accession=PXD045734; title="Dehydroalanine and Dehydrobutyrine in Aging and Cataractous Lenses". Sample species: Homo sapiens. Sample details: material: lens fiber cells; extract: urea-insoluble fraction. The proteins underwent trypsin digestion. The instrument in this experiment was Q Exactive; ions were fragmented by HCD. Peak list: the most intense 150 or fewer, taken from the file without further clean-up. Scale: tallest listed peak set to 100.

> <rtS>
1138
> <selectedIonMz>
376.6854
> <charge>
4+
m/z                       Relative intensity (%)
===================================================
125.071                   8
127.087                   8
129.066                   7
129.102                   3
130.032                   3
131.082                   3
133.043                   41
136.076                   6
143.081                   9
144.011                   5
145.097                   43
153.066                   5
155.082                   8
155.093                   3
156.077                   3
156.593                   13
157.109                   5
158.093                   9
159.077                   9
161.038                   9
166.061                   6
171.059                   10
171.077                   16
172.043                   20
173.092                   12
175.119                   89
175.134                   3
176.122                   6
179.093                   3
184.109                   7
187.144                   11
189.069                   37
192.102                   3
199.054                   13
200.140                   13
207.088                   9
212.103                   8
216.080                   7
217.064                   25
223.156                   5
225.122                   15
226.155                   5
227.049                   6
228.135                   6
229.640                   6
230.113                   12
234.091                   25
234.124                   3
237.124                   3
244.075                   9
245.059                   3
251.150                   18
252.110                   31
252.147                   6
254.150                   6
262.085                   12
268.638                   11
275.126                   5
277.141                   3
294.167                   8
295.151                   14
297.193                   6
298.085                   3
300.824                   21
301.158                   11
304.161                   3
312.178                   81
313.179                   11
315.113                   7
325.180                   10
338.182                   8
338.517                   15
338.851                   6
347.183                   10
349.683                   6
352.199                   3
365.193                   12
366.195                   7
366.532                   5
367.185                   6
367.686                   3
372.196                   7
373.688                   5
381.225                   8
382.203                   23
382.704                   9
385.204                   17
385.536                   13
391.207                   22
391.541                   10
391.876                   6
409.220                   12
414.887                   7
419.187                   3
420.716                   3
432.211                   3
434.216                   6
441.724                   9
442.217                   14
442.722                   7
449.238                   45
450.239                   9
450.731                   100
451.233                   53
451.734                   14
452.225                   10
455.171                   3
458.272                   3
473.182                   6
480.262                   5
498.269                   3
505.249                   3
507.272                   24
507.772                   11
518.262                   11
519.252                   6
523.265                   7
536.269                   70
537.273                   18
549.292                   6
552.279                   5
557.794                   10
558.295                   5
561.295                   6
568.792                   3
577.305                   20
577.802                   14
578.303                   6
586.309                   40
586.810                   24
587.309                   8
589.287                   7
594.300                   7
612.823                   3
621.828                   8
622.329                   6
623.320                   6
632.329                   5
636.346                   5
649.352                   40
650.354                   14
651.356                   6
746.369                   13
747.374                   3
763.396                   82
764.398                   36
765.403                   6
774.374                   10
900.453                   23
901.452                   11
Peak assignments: y1 +R = 175.119 | y2 +H = 312.178 | y2²⁺ = 156.593 | y3 +H = 449.238 | y3²⁺ = 225.122 | y4 +S = 536.269 | y4²⁺ = 268.638 | y5 +L = 649.352 | y5²⁺ = 325.180 | y6 +N = 763.396 | y6²⁺ = 382.203 | y7 +H = 900.453 | y7²⁺ = 450.731 | y7³⁺ = 300.824 | y8²⁺ +L = 507.272 | y8³⁺ = 338.517 | y9²⁺ +T = 557.794 | y10²⁺ +G = 586.309 | y10³⁺ = 391.207 | y11²⁺ +A = 621.828 | y11³⁺ = 414.887 | b2 +C(cam)T = 262.085 | y1-H2O = 157.109 | y1-NH3 = 158.093 | y2-H2O = 294.167 | y2-NH3 = 295.151 | y3-NH3 = 432.211 | y4-H2O = 518.262 | y5-NH3 = 632.329 | y6-NH3 = 746.369 | y6-NH3²⁺ = 373.688 | y7-H2O²⁺ = 441.724 | y7-NH3²⁺ = 442.217 | y8-H2O²⁺ = 498.269 | y10-H2O²⁺ = 577.305 | y11-H2O²⁺ = 612.823 | b2-H2O = 244.075 | b3-H2O = 315.113 | b5-H2O = 473.182 | b8-H2O²⁺ = 419.187 | a1 = 133.043 | a2 = 234.091 | int AG = 129.066 | int GT-CO = 131.082 | int TA-CO = 145.097 | int TA-H2O = 155.082 | int GT = 159.077 | int TA = 173.092 | int NL-CO = 200.140 | int TAG-H2O = 212.103 | int LH-CO = 223.156 | int NL = 228.135 | int TAG = 230.113 | int LH = 251.150 | int HN = 252.110 | int HH = 275.126 | int LSH = 338.182 | int TLH = 352.199 | int LHN = 365.193 | int GTLH = 409.220 | int HNLS = 452.225 | y1 isotope = 176.122 | y7³⁺ isotope = 301.158 | y2 isotope = 313.179 | y8³⁺ isotope = 338.851 | y6²⁺ isotope = 382.704 | y10³⁺ isotope = 391.541 | y10³⁺ 2nd isotope = 391.876 | y7-NH3²⁺ isotope = 442.722 | y3 isotope = 450.239 | y7²⁺ isotope = 451.233 | y7²⁺ 2nd isotope = 451.734 | y8²⁺ isotope = 507.772 | y4 isotope = 537.273 | y9²⁺ isotope = 558.295 | y10-H2O²⁺ isotope = 577.802 | y10-H2O²⁺ 2nd isotope = 578.303 | y10²⁺ isotope = 586.810 | y10²⁺ 2nd isotope = 587.309 | y11²⁺ isotope = 622.329 | y5 isotope = 650.354 | y5 2nd isotope = 651.356 | y6-NH3 isotope = 747.374 | y6 isotope = 764.398 | y6 2nd isotope = 765.403 | y7 isotope = 901.452
Assignment: C(cam)TAGTLHNLSHHR
Est. probability: 99%
Formula: C61H98N24O19S | Mass error: -2.4 ppm | Matched intensity: 77% | Backbone bonds with an ion: 11 of 12 | Protein: Catenin beta-1 (CTNNB1, P35222) | Location: 213-225 | Taxon: Homo sapiens | Residues the ladder does not order: C1-T2